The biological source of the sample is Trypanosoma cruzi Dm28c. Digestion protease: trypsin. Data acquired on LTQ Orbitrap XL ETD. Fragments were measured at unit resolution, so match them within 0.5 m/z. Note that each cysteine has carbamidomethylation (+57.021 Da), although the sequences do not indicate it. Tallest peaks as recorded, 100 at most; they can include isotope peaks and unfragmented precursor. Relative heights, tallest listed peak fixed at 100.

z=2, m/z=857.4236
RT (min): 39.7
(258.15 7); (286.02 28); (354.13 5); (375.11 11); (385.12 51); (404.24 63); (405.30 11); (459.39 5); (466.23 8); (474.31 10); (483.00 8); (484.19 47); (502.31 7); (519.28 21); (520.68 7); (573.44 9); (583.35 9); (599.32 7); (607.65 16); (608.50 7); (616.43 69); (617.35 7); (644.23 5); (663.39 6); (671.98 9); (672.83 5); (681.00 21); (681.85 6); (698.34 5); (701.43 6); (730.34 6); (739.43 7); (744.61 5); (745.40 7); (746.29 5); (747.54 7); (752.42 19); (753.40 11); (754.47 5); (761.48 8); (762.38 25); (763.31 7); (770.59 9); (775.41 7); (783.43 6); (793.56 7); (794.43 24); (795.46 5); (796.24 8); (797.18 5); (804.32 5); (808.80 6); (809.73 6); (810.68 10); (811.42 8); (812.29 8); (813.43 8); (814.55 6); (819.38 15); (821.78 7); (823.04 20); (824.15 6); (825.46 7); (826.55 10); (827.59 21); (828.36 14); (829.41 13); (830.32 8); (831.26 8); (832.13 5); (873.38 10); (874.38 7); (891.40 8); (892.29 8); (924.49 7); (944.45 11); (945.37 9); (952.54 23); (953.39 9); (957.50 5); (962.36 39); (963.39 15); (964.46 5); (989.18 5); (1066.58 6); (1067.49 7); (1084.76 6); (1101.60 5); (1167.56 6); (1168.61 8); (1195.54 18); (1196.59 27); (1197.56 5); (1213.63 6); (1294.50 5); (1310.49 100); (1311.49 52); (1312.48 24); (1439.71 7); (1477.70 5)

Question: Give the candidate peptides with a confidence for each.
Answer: [-17.0265]-QLEELRAENEDKTR
Confidence in the match: very high, 99%

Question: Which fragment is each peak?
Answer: y2-H2O+ at 258.15, b3+ at 354.13, y3+ at 404.24, y3+ 13C at 405.30, b4-NH3+ at 466.23, y4-NH3+ at 502.31, y4+ at 519.28, y10++ at 616.43, y11-H2O++ at 671.98, y11++ at 681.00, b6+ at 752.42, b6+ 13C at 753.40, y6+ at 762.38, y6+ 13C at 763.31, b13++ at 770.59, y7-H2O+ at 873.38, y7+ at 891.40, a8+ at 924.49, y8-H2O+ at 944.45, b8+ at 952.54, b8+ 13C at 953.39, y8+ at 962.36, y8+ 13C at 963.39, b9+ at 1066.58, y9-NH3+ at 1101.60, a10+ at 1167.56, b10+ at 1195.54, y10-H2O+ at 1213.63, b11+ at 1310.49, b11+ 13C at 1311.49

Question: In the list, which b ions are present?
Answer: b3, b6, b8, b9, b10, b11 and b13.

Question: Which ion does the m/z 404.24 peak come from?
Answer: The ion y3+ accounts for m/z 404.24: the last 3 residues (KTR), charge 1+.

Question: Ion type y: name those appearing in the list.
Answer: y3, y4, y6, y7, y8, y10 and y11.

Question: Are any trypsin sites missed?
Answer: The count is 2, after R6 and K12.